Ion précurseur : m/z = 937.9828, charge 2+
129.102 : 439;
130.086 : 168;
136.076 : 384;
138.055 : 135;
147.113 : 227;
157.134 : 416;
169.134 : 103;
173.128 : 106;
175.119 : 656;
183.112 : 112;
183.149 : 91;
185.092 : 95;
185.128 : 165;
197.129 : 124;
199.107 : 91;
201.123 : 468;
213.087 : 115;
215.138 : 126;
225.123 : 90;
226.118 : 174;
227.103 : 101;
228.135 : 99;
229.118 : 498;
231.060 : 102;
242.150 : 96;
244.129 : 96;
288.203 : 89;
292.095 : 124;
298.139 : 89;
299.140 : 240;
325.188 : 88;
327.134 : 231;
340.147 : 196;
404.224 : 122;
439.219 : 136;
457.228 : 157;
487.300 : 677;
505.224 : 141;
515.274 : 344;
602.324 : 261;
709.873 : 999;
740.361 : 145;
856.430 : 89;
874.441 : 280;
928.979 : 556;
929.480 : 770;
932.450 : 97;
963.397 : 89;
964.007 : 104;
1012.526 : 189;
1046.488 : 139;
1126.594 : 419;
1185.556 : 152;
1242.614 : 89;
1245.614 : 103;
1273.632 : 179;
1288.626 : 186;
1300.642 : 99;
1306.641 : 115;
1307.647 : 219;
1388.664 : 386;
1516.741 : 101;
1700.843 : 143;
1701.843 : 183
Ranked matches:
#1 EVIDIFEGVRDDQALR (0.99)
Molecular formula: C81H131N23O28; Theoretical neutral mass: 1873.9534 Da; Matched intensity: 53%; Bonds covered: 7 of 15; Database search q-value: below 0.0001; Observed mass: 1873.951 Da; Order taken from the database: E1-V2, I3-D4, I5-E7, G8-D11, Q13-A14
Ions assigned: y12²⁺ at 709.87, p-H2O²⁺ 13C at 929.48, y4 at 487.30, y1 at 175.12, p-H2O²⁺ at 928.98, b2 at 229.12, a2 at 201.12, int. AL-CO at 157.13, b12 at 1388.66, y9²⁺ at 515.27, y5 at 602.32, y11-NH3 at 1288.63, b15 13C at 1701.84, b11 at 1273.63, int. AL at 185.13, b4 at 457.23, b15 at 1700.84, b4-H2O at 439.22, int. DD at 231.06, y2 at 288.20, y7-NH3 at 856.43

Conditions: The sample was obtained from Danio rerio. Conditions of this sample: material: whole brain homogenate. The proteins had been digested by trypsin. Instrument | Q Exactive.